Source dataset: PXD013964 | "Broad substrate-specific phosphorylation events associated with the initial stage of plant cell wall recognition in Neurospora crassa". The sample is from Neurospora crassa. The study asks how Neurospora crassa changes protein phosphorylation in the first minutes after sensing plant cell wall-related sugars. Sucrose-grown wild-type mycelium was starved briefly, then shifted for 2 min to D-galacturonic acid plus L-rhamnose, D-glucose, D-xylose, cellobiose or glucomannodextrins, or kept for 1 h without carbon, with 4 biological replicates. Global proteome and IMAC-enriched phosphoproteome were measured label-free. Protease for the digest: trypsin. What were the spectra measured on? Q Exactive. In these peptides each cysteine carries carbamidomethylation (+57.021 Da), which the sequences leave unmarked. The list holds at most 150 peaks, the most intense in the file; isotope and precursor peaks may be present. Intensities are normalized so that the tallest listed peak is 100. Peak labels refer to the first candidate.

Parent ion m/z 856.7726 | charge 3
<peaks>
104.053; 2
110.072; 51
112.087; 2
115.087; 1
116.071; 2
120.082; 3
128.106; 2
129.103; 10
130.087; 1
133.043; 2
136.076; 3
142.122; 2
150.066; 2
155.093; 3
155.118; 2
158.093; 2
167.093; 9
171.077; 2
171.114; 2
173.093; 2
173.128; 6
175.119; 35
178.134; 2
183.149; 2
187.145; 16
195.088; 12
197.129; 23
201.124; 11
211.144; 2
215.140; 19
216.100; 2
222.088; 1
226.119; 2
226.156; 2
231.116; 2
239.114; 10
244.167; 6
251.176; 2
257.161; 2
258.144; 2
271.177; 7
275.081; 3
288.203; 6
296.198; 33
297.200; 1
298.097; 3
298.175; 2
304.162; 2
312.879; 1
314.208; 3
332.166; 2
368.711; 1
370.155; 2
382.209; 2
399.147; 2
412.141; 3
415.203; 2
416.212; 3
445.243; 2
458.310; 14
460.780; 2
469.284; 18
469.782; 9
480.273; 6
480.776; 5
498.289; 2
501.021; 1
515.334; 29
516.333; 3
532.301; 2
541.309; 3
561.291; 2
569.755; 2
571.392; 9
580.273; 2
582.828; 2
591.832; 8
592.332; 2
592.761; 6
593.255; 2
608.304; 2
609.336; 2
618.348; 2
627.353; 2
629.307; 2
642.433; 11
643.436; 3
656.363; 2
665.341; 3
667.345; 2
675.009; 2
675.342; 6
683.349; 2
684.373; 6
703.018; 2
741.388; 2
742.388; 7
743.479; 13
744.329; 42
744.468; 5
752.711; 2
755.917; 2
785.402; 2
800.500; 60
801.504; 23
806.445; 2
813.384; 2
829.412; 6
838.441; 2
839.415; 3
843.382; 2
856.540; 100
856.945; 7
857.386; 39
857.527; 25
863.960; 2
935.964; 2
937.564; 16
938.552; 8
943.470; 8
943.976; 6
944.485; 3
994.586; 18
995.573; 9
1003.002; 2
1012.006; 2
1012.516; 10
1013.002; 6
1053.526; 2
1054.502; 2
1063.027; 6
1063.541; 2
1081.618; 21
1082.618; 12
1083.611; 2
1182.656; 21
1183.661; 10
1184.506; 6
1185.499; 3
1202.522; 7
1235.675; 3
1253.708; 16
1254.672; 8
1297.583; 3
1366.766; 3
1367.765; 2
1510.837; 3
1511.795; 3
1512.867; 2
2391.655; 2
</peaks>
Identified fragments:
175.119 y1 +R
288.203 y2 +I
458.310 y4 +GI
571.392 y5 +L
642.433 y6 +A
743.479 y7 +T
800.500 y8 +G
937.564 y9 +H
469.284 y9^2
994.586 y10 +G
1081.618 y11 +S
541.309 y11^2
1182.656 y12 +T
591.832 y12^2
1253.708 y13 +A
627.353 y13^2
1366.766 y14 +L
1510.837 y16 +GS
755.917 y16^2
806.445 y17^2 +T
943.470 y19^2 +CN
1012.006 y20^2 +H
215.140 b2 +IT
314.208 b3 +V
445.243 b4 +M
683.349 b6 +TH
843.382 b7 +C
1202.522 b11
158.093 y1-17
271.177 y2-17
532.301 y11-18^2
582.828 y12-18^2
1235.675 y13-18
618.348 y13-18^2
1003.002 y20-18^2
1053.526 y21-18^2
197.129 b2-18
296.198 b3-18
665.341 b6-18
1184.506 b11-18
592.761 b11-18^2
593.255 b11-17^2
1297.583 b12-18
187.145 a2
167.093 internal-GH-28
171.114 internal-LG
173.093 internal-AT
173.128 internal-TV-28
195.088 internal-GH
201.124 internal-TV
216.100 internal-NT
231.116 internal-VM
239.114 internal-TH
258.144 internal-GSL
275.081 internal-CN
298.097 internal-HC
332.166 internal-TVM
370.155 internal-MTH
399.147 internal-THC
412.141 internal-HCN
104.053 immonium M
110.072 immonium H
112.087 immonium R-17
133.043 immonium C(cam)
297.200 b3-18 M+1
469.782 y9^2 M+1
592.332 y12^2 M+1
643.436 y6 M+1
801.504 y8 M+1
943.976 y19^2 M+1
944.485 y19^2 M+2
1082.618 y11 M+1
1183.661 y12 M+1
1185.499 b11-18 M+1
1367.765 y14 M+1
Best candidate: ITVMTHCNTGSLATSGHGTALGIIR
How sure: 99%
Elemental formula: C107H182N34O35S2; Calculated monoisotopic mass: 2567.2948 Da; Mass error: +0.4 ppm; Explained intensity: 59%; Backbone bonds with an ion: 21 of 24; Organism: Neurospora crassa